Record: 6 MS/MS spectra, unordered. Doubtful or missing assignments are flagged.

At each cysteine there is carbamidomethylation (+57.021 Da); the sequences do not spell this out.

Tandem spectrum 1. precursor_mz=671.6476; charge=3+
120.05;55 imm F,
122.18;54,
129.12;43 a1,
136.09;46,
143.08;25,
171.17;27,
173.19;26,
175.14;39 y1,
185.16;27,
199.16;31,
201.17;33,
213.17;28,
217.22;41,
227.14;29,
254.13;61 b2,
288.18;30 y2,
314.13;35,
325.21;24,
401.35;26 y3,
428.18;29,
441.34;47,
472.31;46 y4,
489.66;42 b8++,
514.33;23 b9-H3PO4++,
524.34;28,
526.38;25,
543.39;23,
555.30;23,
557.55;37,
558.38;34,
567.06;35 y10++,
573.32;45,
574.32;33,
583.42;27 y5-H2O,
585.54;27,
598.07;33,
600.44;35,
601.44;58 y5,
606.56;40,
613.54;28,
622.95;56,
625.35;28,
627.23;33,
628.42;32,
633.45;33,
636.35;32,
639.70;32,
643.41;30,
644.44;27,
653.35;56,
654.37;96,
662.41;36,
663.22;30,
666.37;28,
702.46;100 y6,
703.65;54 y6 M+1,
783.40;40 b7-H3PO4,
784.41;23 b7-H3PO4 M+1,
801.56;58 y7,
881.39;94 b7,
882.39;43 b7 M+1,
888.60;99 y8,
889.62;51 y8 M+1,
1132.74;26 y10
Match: RPS[Phospho]ANCDPFSVTEALIR
Certainty: 99%
Other contenders: none
PTMs: phosphorylation on S3; Backbone bonds with an ion: 11 of 16; Organism: Homo sapiens

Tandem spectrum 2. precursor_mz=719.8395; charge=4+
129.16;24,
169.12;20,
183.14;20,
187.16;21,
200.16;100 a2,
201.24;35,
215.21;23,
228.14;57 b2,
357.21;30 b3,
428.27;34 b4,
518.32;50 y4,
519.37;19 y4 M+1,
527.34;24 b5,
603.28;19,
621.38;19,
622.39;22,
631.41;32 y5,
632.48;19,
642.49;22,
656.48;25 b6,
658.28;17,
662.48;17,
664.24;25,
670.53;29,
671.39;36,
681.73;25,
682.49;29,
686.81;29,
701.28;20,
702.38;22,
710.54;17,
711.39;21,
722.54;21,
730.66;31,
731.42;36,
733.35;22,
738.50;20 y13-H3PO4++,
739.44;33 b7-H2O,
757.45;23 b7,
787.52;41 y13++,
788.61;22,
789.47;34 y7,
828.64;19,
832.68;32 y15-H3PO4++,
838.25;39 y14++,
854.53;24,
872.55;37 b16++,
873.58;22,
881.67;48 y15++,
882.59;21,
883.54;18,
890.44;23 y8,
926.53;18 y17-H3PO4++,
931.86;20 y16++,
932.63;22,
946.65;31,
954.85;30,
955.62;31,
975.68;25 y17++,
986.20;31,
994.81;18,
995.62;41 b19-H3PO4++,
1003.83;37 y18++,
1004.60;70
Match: NLEAVETLGSTSTICS[Phospho]DKTGTLTQNR
Certainty: 80%
Other contenders: NLEAVETLGSTSTICSDKT[Phospho]GTLTQNR, probability 15%
Positional isomers that this scan does not fully resolve.

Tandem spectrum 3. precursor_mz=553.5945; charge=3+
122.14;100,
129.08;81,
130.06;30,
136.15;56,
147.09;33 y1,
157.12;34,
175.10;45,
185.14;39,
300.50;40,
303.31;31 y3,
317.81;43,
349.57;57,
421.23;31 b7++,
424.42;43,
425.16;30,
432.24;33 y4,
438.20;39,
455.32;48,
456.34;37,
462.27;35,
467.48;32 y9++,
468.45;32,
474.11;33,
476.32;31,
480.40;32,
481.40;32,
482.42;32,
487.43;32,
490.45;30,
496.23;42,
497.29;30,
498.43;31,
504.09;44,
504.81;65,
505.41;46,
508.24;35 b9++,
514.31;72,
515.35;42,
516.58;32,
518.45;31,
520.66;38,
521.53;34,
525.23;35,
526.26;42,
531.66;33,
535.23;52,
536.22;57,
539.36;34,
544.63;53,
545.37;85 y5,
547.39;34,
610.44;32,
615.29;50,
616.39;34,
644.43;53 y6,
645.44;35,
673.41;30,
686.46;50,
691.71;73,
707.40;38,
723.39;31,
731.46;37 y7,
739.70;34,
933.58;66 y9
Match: M[Oxidation]SKS[Phospho]PVDSSVLEGVK
Certainty: 55%
Other contenders: M[Oxidation]S[Phospho]KSPVDSSVLEGVK, probability 40%
Positional isomers that this scan does not fully resolve.
Organism: Homo sapiens

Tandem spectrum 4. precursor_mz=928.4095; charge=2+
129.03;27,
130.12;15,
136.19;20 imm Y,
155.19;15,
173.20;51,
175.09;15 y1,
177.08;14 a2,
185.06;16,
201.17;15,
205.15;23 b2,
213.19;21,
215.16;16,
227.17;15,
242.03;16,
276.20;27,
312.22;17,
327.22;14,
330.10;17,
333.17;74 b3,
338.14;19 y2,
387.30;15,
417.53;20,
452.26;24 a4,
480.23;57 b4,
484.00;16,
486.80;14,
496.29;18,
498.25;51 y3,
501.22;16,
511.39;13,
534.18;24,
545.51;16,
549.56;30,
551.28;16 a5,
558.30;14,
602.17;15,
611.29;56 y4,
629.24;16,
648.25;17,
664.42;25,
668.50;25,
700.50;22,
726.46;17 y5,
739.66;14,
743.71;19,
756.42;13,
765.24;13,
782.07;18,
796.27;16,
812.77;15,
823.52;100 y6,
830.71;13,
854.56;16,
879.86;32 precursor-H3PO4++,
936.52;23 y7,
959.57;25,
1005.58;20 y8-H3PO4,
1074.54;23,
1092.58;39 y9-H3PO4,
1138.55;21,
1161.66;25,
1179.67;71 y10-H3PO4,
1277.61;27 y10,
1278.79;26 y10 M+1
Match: GFQFVSSS[Phospho]LPDICYR
Certainty: 80%
Other contenders: GFQFVSS[Phospho]SLPDICYR, probability 10%; GFQFVS[Phospho]SSLPDICYR, probability 5%
Positional isomers that this scan does not fully resolve.
Organism: Homo sapiens

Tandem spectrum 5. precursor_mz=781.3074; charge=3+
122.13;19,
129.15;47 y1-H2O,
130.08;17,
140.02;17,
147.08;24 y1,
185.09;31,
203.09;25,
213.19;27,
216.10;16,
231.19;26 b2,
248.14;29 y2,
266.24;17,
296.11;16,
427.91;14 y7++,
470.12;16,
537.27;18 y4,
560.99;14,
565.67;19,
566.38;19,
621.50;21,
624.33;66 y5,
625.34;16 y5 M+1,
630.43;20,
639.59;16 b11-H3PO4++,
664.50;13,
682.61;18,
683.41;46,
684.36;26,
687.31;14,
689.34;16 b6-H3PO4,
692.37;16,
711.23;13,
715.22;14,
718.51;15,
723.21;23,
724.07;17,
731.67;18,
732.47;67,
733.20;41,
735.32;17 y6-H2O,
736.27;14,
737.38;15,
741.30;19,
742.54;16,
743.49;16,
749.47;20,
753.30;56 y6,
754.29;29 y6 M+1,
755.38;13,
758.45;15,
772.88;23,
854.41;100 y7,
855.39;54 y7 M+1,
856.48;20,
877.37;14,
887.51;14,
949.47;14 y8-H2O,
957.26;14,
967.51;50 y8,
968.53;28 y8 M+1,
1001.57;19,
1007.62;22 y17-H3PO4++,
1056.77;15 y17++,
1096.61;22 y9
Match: ETTCS[Phospho]KESNEELTESCETK
Certainty: 60%
Other contenders: ETTCSKES[Phospho]NEELTESCETK, probability 20%; ETT[Phospho]CSKESNEELTESCETK, probability 10%
Positional isomers that this scan does not fully resolve.
Organism: Homo sapiens

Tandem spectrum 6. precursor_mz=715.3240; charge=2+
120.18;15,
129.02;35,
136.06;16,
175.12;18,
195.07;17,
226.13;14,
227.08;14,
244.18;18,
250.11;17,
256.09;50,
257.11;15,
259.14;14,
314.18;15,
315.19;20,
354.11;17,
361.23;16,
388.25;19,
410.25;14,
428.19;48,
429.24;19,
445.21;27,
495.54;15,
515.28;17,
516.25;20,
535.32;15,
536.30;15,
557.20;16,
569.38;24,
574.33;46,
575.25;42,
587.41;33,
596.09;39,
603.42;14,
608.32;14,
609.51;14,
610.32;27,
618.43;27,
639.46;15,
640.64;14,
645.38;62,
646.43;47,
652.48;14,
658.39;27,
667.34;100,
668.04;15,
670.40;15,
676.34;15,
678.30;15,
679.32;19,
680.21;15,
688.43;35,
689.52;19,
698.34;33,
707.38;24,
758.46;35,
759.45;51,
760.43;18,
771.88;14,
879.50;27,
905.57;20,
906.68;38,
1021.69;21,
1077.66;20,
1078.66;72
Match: no peptide assigned

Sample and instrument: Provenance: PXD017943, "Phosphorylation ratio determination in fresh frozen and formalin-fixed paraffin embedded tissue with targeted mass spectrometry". Sample species: Homo sapiens. Measurements were performed with Orbitrap Fusion Lumos as the instrument. The fragment scans are low resolution (about ±0.5 m/z).